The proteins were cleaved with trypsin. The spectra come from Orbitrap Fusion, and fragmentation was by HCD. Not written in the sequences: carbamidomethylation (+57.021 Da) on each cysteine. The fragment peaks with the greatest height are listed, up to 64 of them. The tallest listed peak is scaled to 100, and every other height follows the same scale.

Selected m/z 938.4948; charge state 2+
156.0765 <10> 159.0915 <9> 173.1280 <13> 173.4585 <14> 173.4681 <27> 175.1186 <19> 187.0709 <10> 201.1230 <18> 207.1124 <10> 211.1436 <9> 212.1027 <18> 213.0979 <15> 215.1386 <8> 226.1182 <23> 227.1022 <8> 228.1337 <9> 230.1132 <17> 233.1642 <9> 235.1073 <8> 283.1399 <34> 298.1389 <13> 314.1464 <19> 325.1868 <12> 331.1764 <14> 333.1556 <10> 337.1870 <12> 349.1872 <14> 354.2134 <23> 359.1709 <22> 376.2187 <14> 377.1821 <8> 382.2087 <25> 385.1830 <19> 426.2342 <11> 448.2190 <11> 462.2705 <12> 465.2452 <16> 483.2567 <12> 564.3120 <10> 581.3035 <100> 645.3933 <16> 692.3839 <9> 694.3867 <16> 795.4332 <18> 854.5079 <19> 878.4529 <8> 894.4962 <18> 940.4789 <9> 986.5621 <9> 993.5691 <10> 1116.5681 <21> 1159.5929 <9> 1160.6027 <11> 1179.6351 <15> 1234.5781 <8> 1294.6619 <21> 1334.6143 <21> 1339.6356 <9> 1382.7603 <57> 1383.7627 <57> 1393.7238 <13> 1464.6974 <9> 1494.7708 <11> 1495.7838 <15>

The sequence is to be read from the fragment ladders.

The 2+ precursor at m/z 938.4948 corresponds to a neutral mass of 1874.975 Da.

Stepping through the y ions from the C-terminus, beginning from water plus a proton (19.018):
y1 156.0765: +137.0587 = H
y2 213.0979: +57.0214 = G
y3 314.1464: +101.0485 = T
y4 385.1830: +71.0366 = A
y6 581.3035: +196.1205 = a gap, perhaps P + V
y7 694.3867: +113.0832 = L/I
y8 795.4332: +101.0465 = T
y9 894.4962: +99.0630 = V
y10 993.5691: +99.0729 = V
y 1179.6351: +186.0660 = a gap, perhaps W, or A + D, or E + G
y 1294.6619: +115.0268 = D
y 1393.7238: +99.0619 = V
y 1494.7708: +101.0470 = T
MH+ exceeds the last y ion by 381.21, corresponding to residues left unassigned

The b-ion series, read from the N-terminus, with a start of 1.007 (one proton):
b 283.1399: +282.1326 = residues left unassigned
b 382.2087: +99.0688 = V
b 483.2567: +101.0480 = T

These singly charged ions give only part of the sequence: [282.1326 Da]VTVD[186.0660 Da]VVTL[196.1205 Da]ATGH. L stands for leucine or isoleucine, which have the same mass.

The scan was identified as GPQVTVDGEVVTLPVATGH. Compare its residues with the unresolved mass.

282.1326 Da is GPQ, whose residues add up to 282.133.
186.0660 Da is GE, whose residues add up to 186.064.
196.1205 Da is PV, whose residues add up to 196.121.
The whole peptide comes to 1874.974 Da, against 1874.975 measured.

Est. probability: 0.99
Ion assignments: 156.0765 = y1 +H, 213.0979 = y2 +G, 314.1464 = y3 +T, 385.1830 = y4 +A, 581.3035 = y6 +PV, 694.3867 = y7 +L, 795.4332 = y8 +T, 894.4962 = y9 +V, 993.5691 = y10 +V, 1179.6351 = y12 +GE, 1294.6619 = y13 +D, 1393.7238 = y14 +V, 1494.7708 = y15 +T, 283.1399 = b3 +GPQ, 382.2087 = b4 +V, 483.2567 = b5 +T, 465.2452 = b5-H2O, 564.3120 = b6-H2O, 354.2134 = a4, 212.1027 = int. ATG-H2O, 230.1132 = int. ATG, 325.1868 = int. PQV, 426.2342 = int. PQVT, 1495.7838 = y15 M+1